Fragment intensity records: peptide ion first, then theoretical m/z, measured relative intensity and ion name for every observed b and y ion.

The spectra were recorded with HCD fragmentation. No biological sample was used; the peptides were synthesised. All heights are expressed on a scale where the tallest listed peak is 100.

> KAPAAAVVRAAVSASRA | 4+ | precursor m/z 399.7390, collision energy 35
200.139	12	b(2)
202.616	2	y(4)^2
246.132	4	y(5)^2
246.156	4	y(2)
297.192	5	b(3)
333.188	54	y(3)
368.229	27	b(4)
369.233	11	b(12)^3
398.244	8	b(13)^3
404.225	54	y(4)
410.242	4	y(13)^3
432.774	3	b(9)^2
439.266	31	b(5)
444.754	10	y(9)^2
468.293	14	b(10)^2
491.257	100	y(5)
494.288	80	y(10)^2
503.811	22	b(11)^2
510.303	23	b(6)
543.823	81	y(11)^2
553.346	2	b(12)^2
579.341	47	y(12)^2
590.326	7	y(6)
614.860	6	y(13)^2
661.363	5	y(7)
732.400	8	y(8)

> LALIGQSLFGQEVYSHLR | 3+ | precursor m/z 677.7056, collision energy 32
175.119	21	y(1)
185.128	100	b(2)
213.135	1	y(3)^2
256.651	1	y(4)^2
288.203	14	y(2)
298.213	77	b(3)
338.182	3	y(5)^2
387.716	2	y(6)^2
411.297	4	b(4)
425.262	14	y(3)
452.238	2	y(7)^2
468.318	1	b(5)
512.294	32	y(4)
516.267	6	y(8)^2
544.778	10	y(9)^2
596.377	1	b(6)
618.312	23	y(10)^2
674.854	11	y(11)^2
675.357	56	y(5)
683.409	1	b(7)
718.370	21	y(12)^2
774.426	32	y(6)
782.399	7	y(13)^2
796.493	1	b(8)
810.910	52	y(14)^2
867.452	22	y(15)^2
903.468	28	y(7)
923.994	8	y(16)^2
943.561	1	b(9)
959.513	4	y(17)^2
1031.527	11	y(8)
1088.548	59	y(9)
1128.641	7	b(11)
1235.617	41	y(10)
1257.684	1	b(12)
1348.701	8	y(11)
1435.733	12	y(12)
1620.813	1	y(14)

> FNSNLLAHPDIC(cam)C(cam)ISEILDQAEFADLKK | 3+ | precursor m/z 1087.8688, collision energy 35
147.113	49	y(1)
262.119	100	b(2)
275.208	46	y(2)
349.151	29	b(3)
388.292	56	y(3)
503.319	45	y(4)
574.356	55	y(5)
576.278	20	b(5)
721.424	54	y(6)
897.458	49	b(8)
921.504	35	y(8)
1049.563	30	y(9)
1164.589	68	y(10)
1277.674	51	y(11)
1382.652	17	b(12)
1390.758	19	y(12)

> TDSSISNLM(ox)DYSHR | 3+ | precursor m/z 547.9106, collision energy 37
175.119	50	y(1)
217.082	98	b(2)
304.114	7	b(3)
312.178	24	y(2)
399.210	56	y(3)
469.213	14	y(7)^2
526.235	5	y(8)^2
562.273	100	y(4)
569.751	17	y(9)^2
626.293	4	y(10)^2
677.300	89	y(5)
818.389	4	b(8)
824.336	46	y(6)
937.420	20	y(7)
1051.463	14	y(8)
1138.495	32	y(9)